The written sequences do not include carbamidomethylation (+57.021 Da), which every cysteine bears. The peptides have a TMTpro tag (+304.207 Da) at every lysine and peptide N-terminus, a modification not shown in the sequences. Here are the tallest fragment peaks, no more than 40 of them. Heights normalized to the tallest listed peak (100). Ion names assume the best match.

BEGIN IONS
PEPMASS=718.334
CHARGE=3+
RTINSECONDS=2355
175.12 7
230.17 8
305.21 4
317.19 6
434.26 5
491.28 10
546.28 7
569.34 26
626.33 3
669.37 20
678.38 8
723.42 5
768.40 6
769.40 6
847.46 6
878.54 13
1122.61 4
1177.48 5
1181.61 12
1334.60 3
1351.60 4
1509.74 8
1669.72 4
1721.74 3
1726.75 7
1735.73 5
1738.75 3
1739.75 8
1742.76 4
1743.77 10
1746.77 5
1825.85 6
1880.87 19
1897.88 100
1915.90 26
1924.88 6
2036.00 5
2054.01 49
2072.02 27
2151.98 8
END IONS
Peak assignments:
* 175.12 = y(1) +R
* 317.19 = y(3) +AA
* 878.54 = y(5) +KE
* 1122.61 = y(7) +ED
* 626.33 = y(8)++ +E
* 1509.74 = y(10) +EE
* 546.28 = b(3)-H3PO4
* 1177.48 = b(8)-H3PO4
* 305.21 = tag ion
Top candidate: GS[Phospho]DEEEEDKEAAR
Certainty: fairly confident
Modifications: phosphorylation on S2
Molecular formula: C72[13C]14H140N19[15N]4O38P
Theoretical neutral mass: 2151.9818 Da
Explained intensity: 12%
Neutral mass: 2151.980 Da
Specificity: one end was not made by the enzyme
Residues whose order the peaks leave open: G1-D3, E7-D8, K9-E10

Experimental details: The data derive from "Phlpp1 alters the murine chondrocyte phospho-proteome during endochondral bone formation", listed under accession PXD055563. Sample origin: Mus musculus. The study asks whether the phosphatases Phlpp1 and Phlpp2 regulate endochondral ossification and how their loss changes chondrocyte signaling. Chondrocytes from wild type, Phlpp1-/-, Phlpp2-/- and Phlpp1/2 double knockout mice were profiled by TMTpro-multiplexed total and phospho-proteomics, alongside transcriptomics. Sample conditions: material: chondrocytes; extract: phosphopeptide enriched (Fe-NTA); fraction: 10. Proteins were digested with trypsin. Analysis was carried out on Orbitrap Fusion Lumos.